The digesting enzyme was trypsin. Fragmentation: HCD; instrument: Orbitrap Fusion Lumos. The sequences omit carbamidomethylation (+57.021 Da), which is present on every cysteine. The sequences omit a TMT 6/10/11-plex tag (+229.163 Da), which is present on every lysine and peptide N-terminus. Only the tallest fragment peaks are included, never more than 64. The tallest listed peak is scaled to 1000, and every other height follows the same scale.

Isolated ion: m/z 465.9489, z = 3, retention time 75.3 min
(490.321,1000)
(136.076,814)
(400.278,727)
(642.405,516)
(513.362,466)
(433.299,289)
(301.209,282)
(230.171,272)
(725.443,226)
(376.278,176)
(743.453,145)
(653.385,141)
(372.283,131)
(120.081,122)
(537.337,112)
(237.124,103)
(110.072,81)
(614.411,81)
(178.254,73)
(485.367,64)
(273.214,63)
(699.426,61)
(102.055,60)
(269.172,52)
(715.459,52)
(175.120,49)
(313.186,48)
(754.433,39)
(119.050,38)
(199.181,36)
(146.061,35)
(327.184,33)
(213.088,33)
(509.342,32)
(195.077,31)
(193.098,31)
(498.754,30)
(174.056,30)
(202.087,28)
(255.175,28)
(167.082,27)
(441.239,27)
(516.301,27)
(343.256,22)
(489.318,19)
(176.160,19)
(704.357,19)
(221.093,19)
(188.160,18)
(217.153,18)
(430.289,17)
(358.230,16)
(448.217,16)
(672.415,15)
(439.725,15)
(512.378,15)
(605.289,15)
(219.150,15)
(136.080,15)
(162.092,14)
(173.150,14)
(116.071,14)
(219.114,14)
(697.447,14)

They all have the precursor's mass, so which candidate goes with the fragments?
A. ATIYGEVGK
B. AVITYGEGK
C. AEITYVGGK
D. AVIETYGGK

D; AVIETYGGK. The matched b and y ions number 4 for A, 7 for B, 5 for C and 11 for D.

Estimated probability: 99%
Annotated peaks: 490.321 y3; 136.076 Y immonium; 400.278 b2; 642.405 b4; 513.362 b3; 433.299 y2; 301.209 b1; 230.171 whole tag; 725.443 b5-18; 376.278 y1; 743.453 b5; 653.385 y4; 372.283 a2; 614.411 a4; 485.367 a3; 273.214 a1; 102.055 E immonium; 715.459 a5; 754.433 y5; 193.098 internal-YG-28; 221.093 internal-YG; 217.153 y2^2